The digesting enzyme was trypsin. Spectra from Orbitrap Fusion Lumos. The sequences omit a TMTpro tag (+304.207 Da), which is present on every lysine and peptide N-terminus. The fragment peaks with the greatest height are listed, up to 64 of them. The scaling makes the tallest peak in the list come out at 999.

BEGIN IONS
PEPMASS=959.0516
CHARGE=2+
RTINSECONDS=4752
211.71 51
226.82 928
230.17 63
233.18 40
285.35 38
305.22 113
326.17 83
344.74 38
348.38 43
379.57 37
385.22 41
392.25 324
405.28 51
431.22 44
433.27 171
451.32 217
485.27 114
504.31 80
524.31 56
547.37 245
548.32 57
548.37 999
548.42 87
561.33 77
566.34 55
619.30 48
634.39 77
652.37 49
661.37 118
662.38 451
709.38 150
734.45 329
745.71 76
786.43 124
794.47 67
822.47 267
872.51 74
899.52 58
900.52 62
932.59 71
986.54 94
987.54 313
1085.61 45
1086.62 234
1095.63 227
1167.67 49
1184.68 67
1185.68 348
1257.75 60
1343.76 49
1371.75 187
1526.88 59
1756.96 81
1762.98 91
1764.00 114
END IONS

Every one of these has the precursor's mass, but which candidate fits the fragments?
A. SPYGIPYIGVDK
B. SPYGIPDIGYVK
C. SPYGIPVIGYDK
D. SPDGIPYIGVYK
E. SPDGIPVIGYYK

Candidate C.

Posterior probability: 99%
Fragment annotation: tag ion (305.22), b1 (392.25), y1 (451.32), y7(2+) (548.32), y2 (566.34), b3 (652.37), b4 (709.38), y4 (786.43), a5 (794.47), b5 (822.47), y5 (899.52), y5 M+1 (900.52), y7 (1095.63)